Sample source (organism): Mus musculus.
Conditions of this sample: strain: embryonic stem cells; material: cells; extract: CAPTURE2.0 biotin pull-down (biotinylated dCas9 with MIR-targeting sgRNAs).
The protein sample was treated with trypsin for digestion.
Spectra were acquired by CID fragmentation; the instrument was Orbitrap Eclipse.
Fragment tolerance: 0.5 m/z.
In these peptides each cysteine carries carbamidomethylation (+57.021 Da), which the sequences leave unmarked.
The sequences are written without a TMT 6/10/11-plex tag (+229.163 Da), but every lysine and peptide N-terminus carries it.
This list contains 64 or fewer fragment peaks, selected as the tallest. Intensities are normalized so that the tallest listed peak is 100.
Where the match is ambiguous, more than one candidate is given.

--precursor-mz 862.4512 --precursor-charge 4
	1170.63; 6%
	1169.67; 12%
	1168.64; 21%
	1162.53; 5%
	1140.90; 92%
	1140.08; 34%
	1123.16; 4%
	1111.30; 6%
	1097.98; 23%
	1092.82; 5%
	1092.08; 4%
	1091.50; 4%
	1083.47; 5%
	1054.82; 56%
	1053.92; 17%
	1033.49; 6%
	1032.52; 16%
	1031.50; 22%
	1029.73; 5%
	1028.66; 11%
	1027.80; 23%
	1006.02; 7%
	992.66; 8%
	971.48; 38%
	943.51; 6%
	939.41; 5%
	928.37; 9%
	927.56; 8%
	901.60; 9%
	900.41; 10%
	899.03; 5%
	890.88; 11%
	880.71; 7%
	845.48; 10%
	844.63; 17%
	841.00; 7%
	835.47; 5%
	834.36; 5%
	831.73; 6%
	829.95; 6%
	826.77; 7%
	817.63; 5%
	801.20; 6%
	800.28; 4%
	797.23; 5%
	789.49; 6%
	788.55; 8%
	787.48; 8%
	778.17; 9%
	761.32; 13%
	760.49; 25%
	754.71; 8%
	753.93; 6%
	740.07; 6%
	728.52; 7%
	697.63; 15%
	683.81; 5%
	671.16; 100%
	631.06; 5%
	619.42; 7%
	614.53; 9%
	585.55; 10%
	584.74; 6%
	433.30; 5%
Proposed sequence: NELSGGIMHPQISGEIVDLPREPEGEGK
Certainty: 99%
Alternatives: nothing close
Modified residues: only the fixed ones
Formula: C143[13C]8H246N38[15N]2O49S
Precursor mass error: -4.6 ppm
Bond coverage: 14 of 27
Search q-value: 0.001
Protein match: Proliferation marker protein Ki-67 (Mki67, E9PVX6)
Species: Mus musculus
Annotation:
433.30 y2
614.53 y9++
619.42 y4
671.16 y10++
697.63 b11++
760.49 y19+++
778.17 y12++
787.48 b6
899.03 y14++
900.41 b7
927.56 y15++
971.48 y16++
1027.80 y17++
1031.50 b8
1032.52 b8 isotope
1053.92 b18++
1091.50 y18++
1140.08 y19++
1168.64 b9
1169.67 b9 isotope